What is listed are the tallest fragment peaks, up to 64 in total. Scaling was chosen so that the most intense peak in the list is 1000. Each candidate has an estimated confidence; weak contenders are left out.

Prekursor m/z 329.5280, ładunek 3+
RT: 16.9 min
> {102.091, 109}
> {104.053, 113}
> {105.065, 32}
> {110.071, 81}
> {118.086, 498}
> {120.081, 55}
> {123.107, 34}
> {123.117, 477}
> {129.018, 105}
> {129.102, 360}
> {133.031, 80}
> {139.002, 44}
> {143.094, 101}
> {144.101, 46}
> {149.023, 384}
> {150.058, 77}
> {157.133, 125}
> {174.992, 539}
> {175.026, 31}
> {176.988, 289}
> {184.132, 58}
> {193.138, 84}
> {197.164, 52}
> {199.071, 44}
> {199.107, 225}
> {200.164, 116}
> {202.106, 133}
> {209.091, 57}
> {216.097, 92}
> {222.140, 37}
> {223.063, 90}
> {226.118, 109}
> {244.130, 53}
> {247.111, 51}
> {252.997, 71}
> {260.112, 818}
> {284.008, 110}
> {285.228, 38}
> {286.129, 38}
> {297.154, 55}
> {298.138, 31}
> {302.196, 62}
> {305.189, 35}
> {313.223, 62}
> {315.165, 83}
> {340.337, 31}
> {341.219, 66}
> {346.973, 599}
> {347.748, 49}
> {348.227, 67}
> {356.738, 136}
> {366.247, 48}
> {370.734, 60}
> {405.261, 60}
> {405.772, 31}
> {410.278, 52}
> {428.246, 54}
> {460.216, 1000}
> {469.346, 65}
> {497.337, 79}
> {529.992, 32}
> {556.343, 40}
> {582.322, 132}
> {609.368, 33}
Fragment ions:
| m/z | ion |
|---|---|
| 104.053 | imm. M |
| 150.058 | y1 |
| 226.118 | b2-H2O |
| 244.130 | b2 |
| 247.111 | y2 |
| 297.154 | b3-H2O |
| 298.138 | b3-NH3 |
| 305.189 | b6-H2O^2 |
| 315.165 | b3 |
| 370.734 | b7^2 |
| 428.246 | b4 |
| 556.343 | b5 |
| 609.368 | b6-H2O |
What it could be:
1. DKALKALPM (90%)
Modified residues: none
Theoretical neutral mass: 985.5630 Da
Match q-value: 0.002
Observed mass: 985.562 Da
Residues the ladder does not order: D1-K2, A6-L7

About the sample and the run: Sample species: Homo sapiens. Hypotonic sperm lysis, reduction/alkylation, HCl acid extraction and TCA precipitation of protamines; SDS-PAGE protamine 1/2 bands digested with trypsin, chymotrypsin or elastase; nanoLC C18 30 min gradient, Orbitrap Fusion Lumos data-dependent MS/MS. The sample: material: sperm; extract: acid-extracted protamines, gel bands of protamine 1 and 2. Peptides were generated by digestion with chymotrypsin. The mass spectrometer was Orbitrap Fusion Lumos.